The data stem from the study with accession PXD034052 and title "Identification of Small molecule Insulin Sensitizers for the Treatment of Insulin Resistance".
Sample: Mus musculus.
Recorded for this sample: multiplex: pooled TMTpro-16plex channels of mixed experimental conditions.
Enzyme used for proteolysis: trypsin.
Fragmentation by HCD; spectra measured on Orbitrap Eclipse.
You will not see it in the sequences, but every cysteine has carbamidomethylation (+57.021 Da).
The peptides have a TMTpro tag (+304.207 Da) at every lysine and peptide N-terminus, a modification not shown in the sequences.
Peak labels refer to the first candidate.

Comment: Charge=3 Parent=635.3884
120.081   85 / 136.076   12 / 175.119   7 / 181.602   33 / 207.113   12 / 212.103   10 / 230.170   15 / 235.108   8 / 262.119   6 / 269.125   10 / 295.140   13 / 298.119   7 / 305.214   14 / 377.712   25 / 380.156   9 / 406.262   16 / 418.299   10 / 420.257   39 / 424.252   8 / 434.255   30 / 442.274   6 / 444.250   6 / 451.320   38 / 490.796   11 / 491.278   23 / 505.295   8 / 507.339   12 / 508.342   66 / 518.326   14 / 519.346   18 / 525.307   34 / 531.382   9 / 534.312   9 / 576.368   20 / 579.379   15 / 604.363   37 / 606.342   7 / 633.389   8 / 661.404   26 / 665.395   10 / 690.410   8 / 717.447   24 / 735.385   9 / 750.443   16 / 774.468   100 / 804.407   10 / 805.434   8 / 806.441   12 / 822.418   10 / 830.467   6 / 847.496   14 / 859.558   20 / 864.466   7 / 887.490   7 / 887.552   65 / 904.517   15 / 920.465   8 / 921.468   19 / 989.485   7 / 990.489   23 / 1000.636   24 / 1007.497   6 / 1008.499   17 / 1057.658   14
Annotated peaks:
451.320,y1
508.342,y2
579.379,y3
750.443,y5
847.496,y6
424.252,y6++
904.517,y7
491.278,b2
604.363,b3
717.447,b4
774.468,b5
887.552,b6
1000.636,b7
1057.658,b8
830.467,y6-NH3
887.490,y7-NH3
444.250,y7-NH3++
576.368,a3
859.558,a6
212.103,internal PN
269.125,internal GPN
305.214,intact tag
What it could be:
  GEILGLLGPNGAGK, probability 0.99
Molecular formula: C73[13C]14H148N18[15N]4O24 | Calculated monoisotopic mass: 1903.1388 Da | Precursor mass error: +2.4 ppm | Backbone bonds with an ion: 11 of 13 | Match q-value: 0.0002 | Taxon: Mus musculus | Order not fixed by the main ion series: G1-E2, N10-G11